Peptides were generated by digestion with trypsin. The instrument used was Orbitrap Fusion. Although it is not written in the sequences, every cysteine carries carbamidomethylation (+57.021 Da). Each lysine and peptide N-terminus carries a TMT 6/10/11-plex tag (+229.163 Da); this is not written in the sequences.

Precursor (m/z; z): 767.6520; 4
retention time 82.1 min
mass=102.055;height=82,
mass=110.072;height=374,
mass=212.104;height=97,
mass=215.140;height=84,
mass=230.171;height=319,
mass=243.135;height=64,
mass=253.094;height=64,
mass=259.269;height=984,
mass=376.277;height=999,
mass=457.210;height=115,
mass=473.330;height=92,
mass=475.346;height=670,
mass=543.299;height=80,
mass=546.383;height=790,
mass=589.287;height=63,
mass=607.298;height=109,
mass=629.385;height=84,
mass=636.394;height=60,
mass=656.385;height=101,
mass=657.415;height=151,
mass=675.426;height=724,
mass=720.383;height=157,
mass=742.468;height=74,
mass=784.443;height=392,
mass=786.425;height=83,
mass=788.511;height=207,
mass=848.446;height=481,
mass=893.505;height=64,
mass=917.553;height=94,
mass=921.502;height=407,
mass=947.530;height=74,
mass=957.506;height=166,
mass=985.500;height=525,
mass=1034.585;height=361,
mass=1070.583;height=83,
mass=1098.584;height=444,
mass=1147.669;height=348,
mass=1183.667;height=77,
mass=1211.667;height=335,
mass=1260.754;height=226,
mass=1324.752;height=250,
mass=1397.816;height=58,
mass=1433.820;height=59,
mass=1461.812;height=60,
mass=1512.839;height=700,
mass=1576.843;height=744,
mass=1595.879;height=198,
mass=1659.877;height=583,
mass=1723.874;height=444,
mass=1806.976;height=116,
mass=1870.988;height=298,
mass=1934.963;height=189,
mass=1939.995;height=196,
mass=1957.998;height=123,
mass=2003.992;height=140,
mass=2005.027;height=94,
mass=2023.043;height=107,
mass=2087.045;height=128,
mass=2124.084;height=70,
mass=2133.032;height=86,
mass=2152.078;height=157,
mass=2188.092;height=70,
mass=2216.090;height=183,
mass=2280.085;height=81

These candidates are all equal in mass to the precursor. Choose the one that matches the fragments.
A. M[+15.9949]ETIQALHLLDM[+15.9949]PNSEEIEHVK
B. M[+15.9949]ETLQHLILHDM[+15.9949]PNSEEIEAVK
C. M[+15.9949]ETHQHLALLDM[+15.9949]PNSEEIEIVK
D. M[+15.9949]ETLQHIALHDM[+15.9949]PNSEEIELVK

Selected: B, M[+15.9949]ETLQHLILHDM[+15.9949]PNSEEIEAVK. How many b and y ions does each candidate match? 5 for A, 18 for B, 4 for C and 7 for D.

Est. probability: 0.99
Explained peaks: Imm-E at 102.055, Imm-H at 110.072, internal PN at 212.104, internal TL at 215.140, cleaved tag at 230.171, internal EI at 243.135, internal HD at 253.094, y1 at 376.277, y2 at 475.346, b3-CH4SO at 543.299, y3 at 546.383, b3-H2O at 589.287, b3 at 607.298, b4-CH4SO at 656.385, y4-H2O at 657.415, y4 at 675.426, b4 at 720.383, b5-CH4SO at 784.443, y5 at 788.511, b5 at 848.446, y6 at 917.553, b6-CH4SO at 921.502, a6 at 957.506, b6 at 985.500, b7-CH4SO at 1034.585, a7 at 1070.583, b7 at 1098.584, b8-CH4SO at 1147.669, a8 at 1183.667, b8 at 1211.667, b9-CH4SO at 1260.754, b9 at 1324.752, b10-CH4SO at 1397.816, a10 at 1433.820, b10 at 1461.812, b11-CH4SO at 1512.839, b11 at 1576.843, b12-CH4SO at 1659.877, b12 at 1723.874, b14 at 1934.963, b15-CH4SO at 1957.998, b15-H2O at 2003.992, b16-CH4SO at 2087.045, b16-H2O at 2133.032, b17-CH4SO at 2216.090, b17 at 2280.085